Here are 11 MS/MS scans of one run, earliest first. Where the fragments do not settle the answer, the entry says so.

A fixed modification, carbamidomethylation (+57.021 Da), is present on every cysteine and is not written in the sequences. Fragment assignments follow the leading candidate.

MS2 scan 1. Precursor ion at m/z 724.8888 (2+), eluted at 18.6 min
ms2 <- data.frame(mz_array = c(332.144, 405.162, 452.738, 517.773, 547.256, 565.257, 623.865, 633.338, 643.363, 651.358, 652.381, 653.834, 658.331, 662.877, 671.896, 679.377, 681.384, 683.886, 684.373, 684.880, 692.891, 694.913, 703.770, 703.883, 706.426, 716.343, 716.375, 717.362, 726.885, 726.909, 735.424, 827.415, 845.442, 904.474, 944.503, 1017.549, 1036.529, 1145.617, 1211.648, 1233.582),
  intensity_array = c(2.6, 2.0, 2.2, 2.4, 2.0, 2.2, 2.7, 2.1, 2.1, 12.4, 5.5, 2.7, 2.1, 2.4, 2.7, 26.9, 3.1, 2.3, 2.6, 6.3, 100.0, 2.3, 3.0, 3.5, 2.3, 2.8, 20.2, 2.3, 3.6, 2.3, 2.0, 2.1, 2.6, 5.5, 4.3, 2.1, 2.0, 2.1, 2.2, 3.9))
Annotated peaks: 692.891 (p-CH4SO++) | 716.375 (p-NH3++) | 651.358 (y5+) | 904.474 (y7-NH3+) | 452.738 (y7-NH3++) | 1017.549 (y8-NH3+) | 633.338 (y5-H2O+) | 1145.617 (b10+)
ID: M(ox)GPLINRPHLER
Probability correct: 60%
Lower-ranked matches: something unlisted (40%)

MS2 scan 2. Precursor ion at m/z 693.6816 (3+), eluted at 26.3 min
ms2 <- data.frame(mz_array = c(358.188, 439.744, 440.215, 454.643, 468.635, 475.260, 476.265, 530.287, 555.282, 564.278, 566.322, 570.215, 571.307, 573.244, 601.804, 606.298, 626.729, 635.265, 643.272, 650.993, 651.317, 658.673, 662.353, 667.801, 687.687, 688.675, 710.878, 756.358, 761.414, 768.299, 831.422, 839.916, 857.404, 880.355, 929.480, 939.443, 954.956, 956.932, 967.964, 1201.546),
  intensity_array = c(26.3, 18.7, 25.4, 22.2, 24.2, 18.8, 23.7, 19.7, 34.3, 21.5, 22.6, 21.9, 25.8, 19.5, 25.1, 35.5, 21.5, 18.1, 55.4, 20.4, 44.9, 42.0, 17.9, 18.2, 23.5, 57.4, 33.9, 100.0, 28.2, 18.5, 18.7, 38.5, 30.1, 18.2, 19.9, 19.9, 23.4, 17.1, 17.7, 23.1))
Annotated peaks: 756.358 (y6+) | 643.272 (y5+) | 839.916 (y15++) | 555.282 (b11++) | 857.404 (y7+) | 571.307 (b6+) | 440.215 (b5-H2O+) | 687.687 (p-H2O+++) | 1201.546 (y10+) | 475.260 (b10++) | 439.744 (b9++) | 662.353 (b13++)
ID: KGNTGIIHGACLTLTDHDR
Probability correct: 90%
Calculated mass: 2078.0327 Da
Precursor error: -4.7 ppm
Explained intensity: 37%
Cleavages seen: 8 of 18

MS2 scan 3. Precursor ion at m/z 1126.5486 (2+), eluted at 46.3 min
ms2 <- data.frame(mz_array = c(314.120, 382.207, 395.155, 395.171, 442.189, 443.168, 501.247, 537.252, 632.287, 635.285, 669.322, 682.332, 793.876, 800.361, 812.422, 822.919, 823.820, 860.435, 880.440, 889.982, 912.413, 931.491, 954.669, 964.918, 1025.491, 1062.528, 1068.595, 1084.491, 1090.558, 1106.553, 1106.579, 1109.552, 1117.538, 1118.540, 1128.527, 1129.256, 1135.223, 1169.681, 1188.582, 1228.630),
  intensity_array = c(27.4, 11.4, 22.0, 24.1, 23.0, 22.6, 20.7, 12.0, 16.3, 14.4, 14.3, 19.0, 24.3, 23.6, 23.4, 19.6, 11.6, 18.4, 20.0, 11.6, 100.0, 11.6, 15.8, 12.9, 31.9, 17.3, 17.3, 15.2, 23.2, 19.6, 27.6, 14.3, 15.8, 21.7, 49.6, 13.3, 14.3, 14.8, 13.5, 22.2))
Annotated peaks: 912.413 (y7+) | 1128.527 (b10+) | 1025.491 (y8+) | 800.361 (b7+) | 442.189 (b4+) | 501.247 (y4-NH3+) | 1106.553 (y9-H2O+) | 1117.538 (p-H2O++) | 669.322 (b6+)
ID: NPTEVQMSQLVLPCHTNQR
Probability correct: 90%
Calculated mass: 2251.0838 Da
Precursor error: -0.5 ppm
Explained intensity: 35%
Cleavages seen: 6 of 18

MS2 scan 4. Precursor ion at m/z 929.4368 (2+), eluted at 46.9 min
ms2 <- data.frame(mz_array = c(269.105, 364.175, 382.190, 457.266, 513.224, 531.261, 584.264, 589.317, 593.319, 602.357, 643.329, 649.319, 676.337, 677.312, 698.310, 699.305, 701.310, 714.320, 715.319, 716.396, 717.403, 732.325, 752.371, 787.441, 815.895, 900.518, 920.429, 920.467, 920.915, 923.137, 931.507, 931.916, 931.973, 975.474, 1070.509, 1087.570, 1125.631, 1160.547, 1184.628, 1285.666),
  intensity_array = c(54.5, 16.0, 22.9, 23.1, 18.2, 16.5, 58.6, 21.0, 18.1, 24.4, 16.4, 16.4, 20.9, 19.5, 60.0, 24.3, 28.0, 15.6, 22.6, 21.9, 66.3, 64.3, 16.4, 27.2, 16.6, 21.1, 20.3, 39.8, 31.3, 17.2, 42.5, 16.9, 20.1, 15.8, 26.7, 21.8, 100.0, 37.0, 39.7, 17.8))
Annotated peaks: 698.310 (b6+) | 584.264 (b5+) | 269.105 (b2+) | 1160.547 (y9+) | 920.915 (p-NH3++) | 382.190 (b3+) | 676.337 (y5+) | 920.429 (p-H2O++) | 513.224 (b4+) | 531.261 (y4-NH3+) | 364.175 (b3-H2O+)
ID: HMIMANPQMQQLMER
Probability correct: 90%
Calculated mass: 1856.8518 Da
Precursor error: +3.9 ppm
Explained intensity: 30%
Cleavages seen: 6 of 14
Further peaks fit a co-eluting peptide: LIEESCPQLANSVQIR, charge 2, m/z 928.98; its peaks: 602.357 (y5+) | 716.396 (y6+) | 787.441 (y7+) | 900.518 (y8+) | 1070.509 (b9+) | 1125.631 (y10+) | 1285.666 (y11+)

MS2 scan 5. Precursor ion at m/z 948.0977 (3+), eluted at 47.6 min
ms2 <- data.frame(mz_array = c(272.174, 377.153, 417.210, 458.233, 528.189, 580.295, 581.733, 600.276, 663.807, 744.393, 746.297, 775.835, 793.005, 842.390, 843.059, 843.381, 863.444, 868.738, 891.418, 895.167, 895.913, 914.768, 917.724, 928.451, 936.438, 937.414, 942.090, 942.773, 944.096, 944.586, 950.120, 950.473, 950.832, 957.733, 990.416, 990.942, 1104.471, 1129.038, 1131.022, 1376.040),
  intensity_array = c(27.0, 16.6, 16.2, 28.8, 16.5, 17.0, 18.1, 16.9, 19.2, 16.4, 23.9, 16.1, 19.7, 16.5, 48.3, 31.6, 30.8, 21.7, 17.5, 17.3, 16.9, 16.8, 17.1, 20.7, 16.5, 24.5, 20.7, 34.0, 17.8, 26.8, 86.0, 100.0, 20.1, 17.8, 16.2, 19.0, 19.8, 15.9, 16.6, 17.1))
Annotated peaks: 863.444 (y8+) | 942.090 (p-H2O+++) | 377.153 (b3+) | 990.416 (b16++)
ID: (pyro)-QQHEMCLNHSNQFTQLGNITETTK
Probability correct: 60%
Lower-ranked matches: something unlisted (40%)

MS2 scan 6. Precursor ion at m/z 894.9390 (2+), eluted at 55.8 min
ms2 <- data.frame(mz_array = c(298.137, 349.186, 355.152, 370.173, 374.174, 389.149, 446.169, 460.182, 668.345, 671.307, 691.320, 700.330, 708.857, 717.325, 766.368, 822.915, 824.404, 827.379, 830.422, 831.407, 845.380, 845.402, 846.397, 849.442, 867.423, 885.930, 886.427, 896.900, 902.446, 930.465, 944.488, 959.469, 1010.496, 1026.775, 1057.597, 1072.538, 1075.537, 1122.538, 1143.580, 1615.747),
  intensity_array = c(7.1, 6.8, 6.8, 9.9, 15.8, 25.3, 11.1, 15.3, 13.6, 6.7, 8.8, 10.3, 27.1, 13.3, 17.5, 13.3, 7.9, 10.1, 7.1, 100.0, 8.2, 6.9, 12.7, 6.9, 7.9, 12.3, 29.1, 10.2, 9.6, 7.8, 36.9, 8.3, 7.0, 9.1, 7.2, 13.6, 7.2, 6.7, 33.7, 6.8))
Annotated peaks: 831.407 (y7+) | 944.488 (y8+) | 1143.580 (y10+) | 886.427 (p-NH3++) | 708.857 (y12++) | 389.149 (internal-LDC) | 766.368 (y13++) | 460.182 (internal-DCLA) | 668.345 (y6+) | 1072.538 (y9+) | 717.325 (b7+) | 822.915 (y14++) | 885.930 (p-H2O++) | 700.330 (y12-NH3++) | 827.379 (b8-H2O+) | 845.380 (b8+)
ID: GSLDCLAQIYGHEGLR
Probability correct: 99%
Calculated mass: 1787.8625 Da
Precursor error: +0.5 ppm
Explained intensity: 65%
Cleavages seen: 8 of 15

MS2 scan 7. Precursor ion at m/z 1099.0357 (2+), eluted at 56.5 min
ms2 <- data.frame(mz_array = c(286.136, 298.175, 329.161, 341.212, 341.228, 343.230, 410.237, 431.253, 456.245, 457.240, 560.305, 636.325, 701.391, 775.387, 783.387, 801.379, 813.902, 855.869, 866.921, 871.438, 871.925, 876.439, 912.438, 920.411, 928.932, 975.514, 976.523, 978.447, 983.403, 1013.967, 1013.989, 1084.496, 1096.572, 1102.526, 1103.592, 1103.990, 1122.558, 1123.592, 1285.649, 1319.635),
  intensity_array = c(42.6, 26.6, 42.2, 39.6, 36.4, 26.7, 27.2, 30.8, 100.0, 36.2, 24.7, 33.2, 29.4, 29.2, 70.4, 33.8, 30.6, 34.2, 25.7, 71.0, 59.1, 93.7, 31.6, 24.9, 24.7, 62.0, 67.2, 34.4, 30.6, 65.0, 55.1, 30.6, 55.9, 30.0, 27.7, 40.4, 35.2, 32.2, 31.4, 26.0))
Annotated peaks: 456.245 (b5+) | 876.439 (y9+) | 783.387 (b8+) | 976.523 (y10+ M+1) | 975.514 (y10+) | 1013.989 (y19++) | 341.212 (b4+) | 1122.558 (y11+) | 978.447 (y18++) | 636.325 (b7-H2O+) | 912.438 (b9+) | 1285.649 (y12+) | 431.253 (y4+) | 813.902 (y15-H2O++) | 775.387 (y8+) | 920.411 (y17-NH3++) | 560.305 (y5+) | 928.932 (y17++)
ID: AVAVDPTEEYFVTGSAEGNIK
Probability correct: 99%
Calculated mass: 2196.0586 Da
Precursor error: -0.8 ppm
Explained intensity: 50%
Cleavages seen: 12 of 20

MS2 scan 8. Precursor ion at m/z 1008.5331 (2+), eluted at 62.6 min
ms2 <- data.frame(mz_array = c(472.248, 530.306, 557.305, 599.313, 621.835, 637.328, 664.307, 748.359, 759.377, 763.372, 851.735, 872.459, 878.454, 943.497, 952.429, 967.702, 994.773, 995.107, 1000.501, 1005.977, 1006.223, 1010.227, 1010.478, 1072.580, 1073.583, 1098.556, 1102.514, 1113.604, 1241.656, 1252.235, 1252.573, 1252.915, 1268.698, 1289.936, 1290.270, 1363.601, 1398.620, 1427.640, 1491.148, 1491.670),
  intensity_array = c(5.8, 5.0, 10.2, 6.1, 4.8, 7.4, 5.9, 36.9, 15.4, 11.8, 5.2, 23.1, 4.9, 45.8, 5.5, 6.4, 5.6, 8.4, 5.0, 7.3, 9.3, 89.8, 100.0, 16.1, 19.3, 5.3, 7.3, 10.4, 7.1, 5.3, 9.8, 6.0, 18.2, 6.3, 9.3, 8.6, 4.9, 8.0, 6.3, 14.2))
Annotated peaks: 748.359 (b7+) | 1073.583 (y9+ M+1) | 1268.698 (y11+) | 1072.580 (y9+) | 763.372 (y6+) | 664.307 (y5+) | 878.454 (y16++)
ID: FIQSSGQPVPLVVESCIR
Probability correct: 90%
Calculated mass: 2015.0510 Da
Precursor error: +0.3 ppm
Explained intensity: 19%
Cleavages seen: 5 of 17

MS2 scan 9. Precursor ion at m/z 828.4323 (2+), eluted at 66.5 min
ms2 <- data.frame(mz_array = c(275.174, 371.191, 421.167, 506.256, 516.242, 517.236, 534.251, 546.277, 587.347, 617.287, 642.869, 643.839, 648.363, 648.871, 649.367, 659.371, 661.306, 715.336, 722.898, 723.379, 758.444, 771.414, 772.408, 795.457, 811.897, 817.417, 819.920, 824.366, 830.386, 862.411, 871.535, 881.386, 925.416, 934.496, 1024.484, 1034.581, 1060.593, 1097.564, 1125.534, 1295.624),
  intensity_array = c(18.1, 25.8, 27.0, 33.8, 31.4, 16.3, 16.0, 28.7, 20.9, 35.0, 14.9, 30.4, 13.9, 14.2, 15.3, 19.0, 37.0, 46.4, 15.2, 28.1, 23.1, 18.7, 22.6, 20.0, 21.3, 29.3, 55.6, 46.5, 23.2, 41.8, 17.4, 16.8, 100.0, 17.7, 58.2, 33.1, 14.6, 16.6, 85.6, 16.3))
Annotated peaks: 819.920 (p-NH3++) | 1034.581 (y8+) | 758.444 (y6+) | 659.371 (y5+) | 771.414 (y12++) | 871.535 (y7+) | 881.386 (b7-NH3+) | 722.898 (y11++) | 642.869 (y10++)
ID: NPCHLYIVEILER
Probability correct: 99%
Calculated mass: 1654.8501 Da
Precursor error: -0.0 ppm
Explained intensity: 18%
Cleavages seen: 7 of 12

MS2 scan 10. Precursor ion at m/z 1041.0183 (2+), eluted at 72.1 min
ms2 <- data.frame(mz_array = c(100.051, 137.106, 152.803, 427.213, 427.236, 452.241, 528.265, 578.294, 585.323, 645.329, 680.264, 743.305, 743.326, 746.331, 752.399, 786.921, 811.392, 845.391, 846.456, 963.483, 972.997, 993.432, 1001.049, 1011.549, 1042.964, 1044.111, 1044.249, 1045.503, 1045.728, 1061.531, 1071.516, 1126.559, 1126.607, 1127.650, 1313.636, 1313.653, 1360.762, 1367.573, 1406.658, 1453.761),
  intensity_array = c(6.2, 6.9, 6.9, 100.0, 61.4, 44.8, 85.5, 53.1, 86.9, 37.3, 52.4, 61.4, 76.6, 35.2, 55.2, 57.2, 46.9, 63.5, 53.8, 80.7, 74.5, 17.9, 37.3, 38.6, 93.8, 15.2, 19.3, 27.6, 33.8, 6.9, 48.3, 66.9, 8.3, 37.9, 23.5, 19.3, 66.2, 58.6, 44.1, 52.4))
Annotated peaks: 427.213 (b4+) | 528.265 (b5+) | 743.326 (y6+) | 1011.549 (b9+)
ID: LPTDTLQELLDVHAACER
Probability correct: 60%
Lower-ranked matches: something unlisted (40%)

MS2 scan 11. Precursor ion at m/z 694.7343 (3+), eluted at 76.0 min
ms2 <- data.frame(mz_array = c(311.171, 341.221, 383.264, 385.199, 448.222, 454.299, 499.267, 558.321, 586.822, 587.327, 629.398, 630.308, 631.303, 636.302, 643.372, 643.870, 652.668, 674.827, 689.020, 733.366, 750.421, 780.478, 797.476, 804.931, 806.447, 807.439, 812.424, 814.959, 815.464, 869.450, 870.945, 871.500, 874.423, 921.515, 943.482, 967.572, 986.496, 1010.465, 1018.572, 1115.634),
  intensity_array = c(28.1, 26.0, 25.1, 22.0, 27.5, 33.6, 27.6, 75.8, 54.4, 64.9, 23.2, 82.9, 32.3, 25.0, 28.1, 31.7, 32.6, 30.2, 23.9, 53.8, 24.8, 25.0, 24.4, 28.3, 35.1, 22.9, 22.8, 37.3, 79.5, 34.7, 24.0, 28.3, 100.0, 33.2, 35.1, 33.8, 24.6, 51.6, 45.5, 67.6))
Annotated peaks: 558.321 (y10++) | 1115.634 (y10+) | 587.327 (y11++ M+1) | 586.822 (y11++) | 1018.572 (y9+) | 814.959 (y15++) | 806.447 (y7-H2O+) | 967.572 (b10+) | 454.299 (b5+) | 921.515 (y8+) | 643.870 (y12++ M+1) | 871.500 (y16++) | 643.372 (y12++) | 341.221 (b4+) | 383.264 (internal-VGLL) | 797.476 (b8+) | 807.439 (y7-NH3+)
ID: AVGLLLETLGPPPTGLHLQR
Probability correct: 90%
Calculated mass: 2081.1997 Da
Precursor error: -8.9 ppm
Explained intensity: 44%
Cleavages seen: 7 of 19
Further peaks fit a co-eluting peptide: THFLMPFPVNYVGECIR, charge 3, m/z 694.00; its peaks: 499.267 (b4+) | 630.308 (b5+) | 733.366 (y6+) | 874.423 (b7+) | 1010.465 (y8+)

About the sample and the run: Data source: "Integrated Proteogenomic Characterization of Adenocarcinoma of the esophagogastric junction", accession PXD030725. The biological source of the sample is Homo sapiens. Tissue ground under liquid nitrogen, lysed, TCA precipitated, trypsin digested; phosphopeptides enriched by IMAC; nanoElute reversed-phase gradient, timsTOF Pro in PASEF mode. Experimental condition: material: esophagogastric junction tissue. Proteins were cut into peptides with trypsin.